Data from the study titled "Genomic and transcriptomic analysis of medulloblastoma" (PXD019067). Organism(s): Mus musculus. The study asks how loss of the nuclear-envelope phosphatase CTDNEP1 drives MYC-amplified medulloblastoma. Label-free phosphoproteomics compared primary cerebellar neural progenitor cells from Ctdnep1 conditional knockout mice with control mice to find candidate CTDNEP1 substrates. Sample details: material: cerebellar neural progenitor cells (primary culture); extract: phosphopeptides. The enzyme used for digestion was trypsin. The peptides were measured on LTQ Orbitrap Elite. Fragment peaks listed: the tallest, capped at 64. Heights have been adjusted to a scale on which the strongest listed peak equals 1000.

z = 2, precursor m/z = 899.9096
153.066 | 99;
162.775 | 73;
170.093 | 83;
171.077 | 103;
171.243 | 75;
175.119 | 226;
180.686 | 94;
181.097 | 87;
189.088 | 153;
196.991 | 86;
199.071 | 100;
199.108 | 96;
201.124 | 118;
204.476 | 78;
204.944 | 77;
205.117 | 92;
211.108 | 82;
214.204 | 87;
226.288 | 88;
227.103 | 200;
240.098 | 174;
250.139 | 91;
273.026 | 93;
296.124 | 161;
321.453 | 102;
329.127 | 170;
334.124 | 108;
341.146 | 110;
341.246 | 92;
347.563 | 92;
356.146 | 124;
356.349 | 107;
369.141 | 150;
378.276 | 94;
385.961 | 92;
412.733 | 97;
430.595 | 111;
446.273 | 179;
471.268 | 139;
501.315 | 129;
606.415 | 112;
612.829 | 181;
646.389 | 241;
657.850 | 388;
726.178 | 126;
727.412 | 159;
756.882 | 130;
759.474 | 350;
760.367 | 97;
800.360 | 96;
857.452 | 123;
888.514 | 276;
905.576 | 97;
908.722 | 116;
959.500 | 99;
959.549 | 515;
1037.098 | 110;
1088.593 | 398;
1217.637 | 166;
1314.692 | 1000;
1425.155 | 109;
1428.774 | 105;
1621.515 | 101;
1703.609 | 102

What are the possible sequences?
STS(ph)EPEEAELSLSLAR (0.95)

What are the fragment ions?
b2-H2O+	171.077
y1+	175.119
b2+	189.088
EP-CO internal	199.108
LS internal	201.124
EP internal	227.103
EPE internal	356.146
y4+	446.273
y6+	646.389
y12++	657.850
y14-H3PO4++	756.882
y7+	759.474
y8+	888.514
y9+	959.549
y10+	1088.593
y11+	1217.637
y12+	1314.692

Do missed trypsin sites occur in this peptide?
No, none.